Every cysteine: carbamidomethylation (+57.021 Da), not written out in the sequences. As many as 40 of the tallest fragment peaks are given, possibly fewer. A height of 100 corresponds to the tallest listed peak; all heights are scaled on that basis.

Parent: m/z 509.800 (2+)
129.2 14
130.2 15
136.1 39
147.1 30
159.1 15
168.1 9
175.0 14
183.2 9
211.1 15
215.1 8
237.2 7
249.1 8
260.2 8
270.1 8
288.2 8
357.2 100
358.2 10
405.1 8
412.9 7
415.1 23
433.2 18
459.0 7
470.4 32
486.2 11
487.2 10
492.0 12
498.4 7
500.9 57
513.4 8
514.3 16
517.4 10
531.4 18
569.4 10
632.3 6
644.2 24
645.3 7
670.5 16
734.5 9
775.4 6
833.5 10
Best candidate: QGYTVIPLK [near certain]
Mods: none
Theoretical neutral mass: 1017.5859 Da
Intensity explained: 59%
Cleavages seen: 7 of 8
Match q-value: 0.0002
Protein's organism: Methylorubrum extorquens
Neutral mass: 1017.585 Da
Order not fixed by the main ion series: Q1-G2
Identified fragments:
129.2 14 y_1-H2O+
130.2 15 y_1-NH3+
136.1 39 imm. Y
147.1 30 y_1+
159.1 15 ?
168.1 9 b_2-H2O+
175.0 14 ?
183.2 9 ?
211.1 15 ?
215.1 8 ?
237.2 7 ?
249.1 8 ?
260.2 8 y_2+
270.1 8 ?
288.2 8 ?
357.2 100 y_3+
358.2 10 y_3+ iso1
405.1 8 ?
412.9 7 ?
415.1 23 ?
433.2 18 b_4-NH3+
459.0 7 ?
470.4 32 y_4+
486.2 11 ?
487.2 10 ?
492.0 12 ?
498.4 7 ?
500.9 57 precursor-H2O++
513.4 8 ?
514.3 16 ?
517.4 10 ?
531.4 18 b_5-H2O+
569.4 10 y_5+
632.3 6 ?
644.2 24 ?
645.3 7 ?
670.5 16 y_6+
734.5 9 ?
775.4 6 ?
833.5 10 y_7+

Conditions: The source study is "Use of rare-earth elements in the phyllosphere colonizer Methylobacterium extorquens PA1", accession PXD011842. Taxon: Methylorubrum extorquens PA1. Sample details: strain: PA1; material: bacterial cells. The peptides come from proteins digested with trypsin. Precursors were fragmented using HCD; instrument: Orbitrap Fusion. Fragments were measured at unit resolution, so match them within 0.5 m/z.